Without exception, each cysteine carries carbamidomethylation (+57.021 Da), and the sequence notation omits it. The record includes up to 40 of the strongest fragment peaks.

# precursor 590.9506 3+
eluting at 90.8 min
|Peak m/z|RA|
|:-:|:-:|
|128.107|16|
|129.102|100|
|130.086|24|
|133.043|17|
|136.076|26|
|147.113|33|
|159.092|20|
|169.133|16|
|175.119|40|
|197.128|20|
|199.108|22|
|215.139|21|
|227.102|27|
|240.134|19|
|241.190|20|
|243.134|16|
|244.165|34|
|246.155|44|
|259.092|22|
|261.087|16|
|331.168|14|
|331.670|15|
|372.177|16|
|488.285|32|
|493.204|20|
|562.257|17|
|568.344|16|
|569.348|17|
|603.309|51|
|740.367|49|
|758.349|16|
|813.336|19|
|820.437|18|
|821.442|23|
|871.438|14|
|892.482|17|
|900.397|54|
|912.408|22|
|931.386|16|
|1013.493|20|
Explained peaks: immonium C(cam) (133.04) | y1 (175.12) | b2-H2O (240.13) | y2 (246.16) | int(Q[+0.9840]EL) (372.18) | y4 (488.29) | y5 (603.31) | y6 (740.37) | b6 (758.35) | b7 (871.44) | y7 (900.40)
Peptide matches:
- KQ[+0.9840]ELEEICHDLEAR - fair

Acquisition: Species of origin: Mus musculus. The sample: material: whole brain lysate immunoprecipitate; treatment: anti-Gαo IP, GDP; dose: 100 µM nucleotide; extract: gel plug in-gel tryptic digest. Protease: trypsin. The spectra come from Q Exactive Plus, and fragmentation was by HCD.